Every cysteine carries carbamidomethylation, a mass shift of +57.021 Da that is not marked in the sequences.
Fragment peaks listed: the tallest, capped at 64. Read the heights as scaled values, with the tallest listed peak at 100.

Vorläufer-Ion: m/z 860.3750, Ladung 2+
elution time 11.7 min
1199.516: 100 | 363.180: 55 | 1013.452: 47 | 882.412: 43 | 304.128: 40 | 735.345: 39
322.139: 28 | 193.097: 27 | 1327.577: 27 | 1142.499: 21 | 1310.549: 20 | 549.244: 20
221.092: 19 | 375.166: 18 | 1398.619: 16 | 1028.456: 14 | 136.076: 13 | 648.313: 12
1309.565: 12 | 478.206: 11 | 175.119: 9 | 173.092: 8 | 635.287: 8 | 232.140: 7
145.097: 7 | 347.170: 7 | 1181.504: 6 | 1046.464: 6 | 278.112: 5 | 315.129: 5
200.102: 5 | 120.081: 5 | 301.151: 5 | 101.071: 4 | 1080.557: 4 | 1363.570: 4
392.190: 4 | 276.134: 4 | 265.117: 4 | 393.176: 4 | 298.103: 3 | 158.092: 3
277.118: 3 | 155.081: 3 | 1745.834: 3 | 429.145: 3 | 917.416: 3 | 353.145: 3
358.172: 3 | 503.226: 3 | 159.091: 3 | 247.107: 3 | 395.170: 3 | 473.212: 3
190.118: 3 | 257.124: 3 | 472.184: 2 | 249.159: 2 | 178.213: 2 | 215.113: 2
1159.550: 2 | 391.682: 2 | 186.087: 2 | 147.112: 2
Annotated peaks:
| m/z | ion |
|---|---|
| 175.12 | y1 +R |
| 232.14 | y2 +G |
| 363.18 | y3 +M |
| 478.21 | y4 +D |
| 549.24 | y5 +A |
| 648.31 | y6 +V |
| 735.35 | y7 +S |
| 882.41 | y8 +F |
| 1013.45 | y9 +M |
| 1142.50 | y10 +E |
| 1199.52 | y11 +G |
| 1327.58 | y12 +Q |
| 1398.62 | y13 +A |
| 221.09 | b2 +GY |
| 322.14 | b3 +T |
| 393.18 | b4 +A |
| 158.09 | y1-17 |
| 215.11 | y2-17 |
| 1181.50 | y11-18 |
| 1309.57 | y12-18 |
| 1310.55 | y12-17 |
| 304.13 | b3-18 |
| 375.17 | b4-18 |
| 503.23 | b5-18 |
| 193.10 | a2 |
| 145.10 | internal-TA-28 |
| 155.08 | internal-TA-18 |
| 173.09 | internal-TA |
| 186.09 | internal-QG |
| 200.10 | internal-AQ |
| 247.11 | internal-YT-18 |
| 257.12 | internal-AQG |
| 265.12 | internal-YT |
| 301.15 | internal-TAQ |
| 315.13 | internal-QGE |
| 358.17 | internal-TAQG |
| 101.07 | imm Q |
| 120.08 | imm F |
| 136.08 | imm Y |
Match: GYTAQGEMFSVADMGR (prob. 0.99)
Modifications: none; Chemical formula: C72H110N20O25S2; Matched intensity: 87%; Backbone bonds with an ion: 14 of 15; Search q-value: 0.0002; Neutral mass: 1718.735 Da

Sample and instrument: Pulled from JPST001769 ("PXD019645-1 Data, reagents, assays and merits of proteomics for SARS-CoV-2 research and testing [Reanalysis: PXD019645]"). Protein digestion was performed with trypsin. Instrument = Orbitrap Fusion Lumos.